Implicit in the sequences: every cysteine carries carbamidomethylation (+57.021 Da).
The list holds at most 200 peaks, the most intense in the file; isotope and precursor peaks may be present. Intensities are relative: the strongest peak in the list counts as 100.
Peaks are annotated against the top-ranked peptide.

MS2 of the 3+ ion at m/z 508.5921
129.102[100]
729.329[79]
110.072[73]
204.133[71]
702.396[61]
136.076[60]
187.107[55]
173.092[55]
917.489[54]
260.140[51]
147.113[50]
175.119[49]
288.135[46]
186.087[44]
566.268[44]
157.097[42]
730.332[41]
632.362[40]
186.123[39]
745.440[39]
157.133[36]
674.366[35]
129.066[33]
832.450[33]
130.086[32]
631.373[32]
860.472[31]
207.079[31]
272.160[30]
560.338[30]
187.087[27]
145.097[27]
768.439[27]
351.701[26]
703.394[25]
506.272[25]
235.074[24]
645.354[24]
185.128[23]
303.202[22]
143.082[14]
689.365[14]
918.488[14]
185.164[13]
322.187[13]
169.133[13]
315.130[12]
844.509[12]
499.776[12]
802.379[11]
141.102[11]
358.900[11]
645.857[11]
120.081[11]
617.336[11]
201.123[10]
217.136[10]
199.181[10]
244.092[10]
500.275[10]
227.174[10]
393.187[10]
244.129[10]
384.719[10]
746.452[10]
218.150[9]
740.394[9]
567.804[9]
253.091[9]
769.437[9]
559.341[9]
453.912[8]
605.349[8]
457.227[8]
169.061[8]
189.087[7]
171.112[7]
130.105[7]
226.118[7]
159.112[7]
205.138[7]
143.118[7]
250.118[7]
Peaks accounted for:
| m/z | ion |
|---|---|
| 147.113 | y1 |
| 204.133 | y2 |
| 303.202 | y3 |
| 560.338 | y6 |
| 631.373 | y7 |
| 768.439 | y8 |
| 384.719 | y8(2+) |
| 645.354 | y13(2+) |
| 235.074 | b2 |
| 129.102 | y1-18 |
| 130.086 | y1-17 |
| 186.123 | y2-18 |
| 187.107 | y2-17 |
| 272.160 | y6-17(2+) |
| 207.079 | a2 |
| 226.118 | internal SGV-18 |
| 244.129 | internal SGV |
| 322.187 | internal IHA |
| 110.072 | Imm-H |
| 130.105 | y1-18 iso1 |
| 205.138 | y2 iso1 |
| 645.857 | y13(2+) iso1 |
| 769.437 | y8 iso1 |
Candidate: M[Oxidation]SGVDHIHAGTVVGK, probability 0.99
Mods: oxidation on M1 | Chemical formula: C64H106N20O21S | Monoisotopic mass: 1522.7562 Da | Mass error: -1.1 ppm | Explained intensity: 34% | Backbone bonds with an ion: 7 of 14 | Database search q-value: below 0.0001 | Neutral mass: 1522.754 Da

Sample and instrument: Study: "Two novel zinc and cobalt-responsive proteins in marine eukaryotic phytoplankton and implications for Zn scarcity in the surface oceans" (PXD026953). The sample: organism: Thalassiosira pseudonana; strain: CCMP1335; material: whole cells; treatment: zinc added (no cobalt); time: log phase; medium: EDTA-buffered trace metal seawater medium. Digestion: trypsin. Note that the instrument was Q Exactive.